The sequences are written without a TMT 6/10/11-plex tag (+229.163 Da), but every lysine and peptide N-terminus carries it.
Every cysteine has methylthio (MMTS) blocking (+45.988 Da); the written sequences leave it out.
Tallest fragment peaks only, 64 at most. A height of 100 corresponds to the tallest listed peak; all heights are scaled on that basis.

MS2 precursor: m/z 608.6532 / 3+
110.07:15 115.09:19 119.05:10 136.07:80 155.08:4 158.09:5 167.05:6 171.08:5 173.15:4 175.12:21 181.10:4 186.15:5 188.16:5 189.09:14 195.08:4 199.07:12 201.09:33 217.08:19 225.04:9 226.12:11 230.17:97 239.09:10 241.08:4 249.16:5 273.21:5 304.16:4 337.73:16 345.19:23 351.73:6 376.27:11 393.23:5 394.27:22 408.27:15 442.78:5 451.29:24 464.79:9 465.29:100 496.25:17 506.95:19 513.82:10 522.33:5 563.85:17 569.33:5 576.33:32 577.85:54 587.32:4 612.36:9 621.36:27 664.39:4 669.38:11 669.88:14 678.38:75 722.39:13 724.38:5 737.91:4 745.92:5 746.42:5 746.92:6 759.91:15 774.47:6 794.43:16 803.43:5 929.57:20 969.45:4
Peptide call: DKLNPQSNYSEA [99%]
Modifications: only the fixed ones | Intensity explained: 64% | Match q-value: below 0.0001 | Precursor neutral mass: 1822.938 Da | Order not shown by the fragments: E11-A12
Identified fragments: 136.07 = Imm-Y, 189.09 = int. SE-CO, 199.07 = int. SE-H2O, 201.09 = y2-H2O+, 217.08 = int. SE, 226.12 = int. PQ, 230.17 = whole tag, 345.19 = b1+, 351.73 = b2++, 408.27 = b3++, 465.29 = b4++, 513.82 = b5++, 569.33 = b6-NH3++, 577.85 = b6++, 612.36 = b7-H2O++, 621.36 = b7++, 669.38 = b8-H2O++, 669.88 = b8-NH3++, 678.38 = b8++, 759.91 = b9++, 794.43 = b10-H2O++, 803.43 = b10++, 929.57 = b4+

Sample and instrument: Species listed for the study: Mus musculus and Rattus norvegicus. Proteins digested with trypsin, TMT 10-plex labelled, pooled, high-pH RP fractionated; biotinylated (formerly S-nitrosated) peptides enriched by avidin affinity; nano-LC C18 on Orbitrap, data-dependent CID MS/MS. The digesting enzyme was trypsin. Instrument | Q Exactive HF.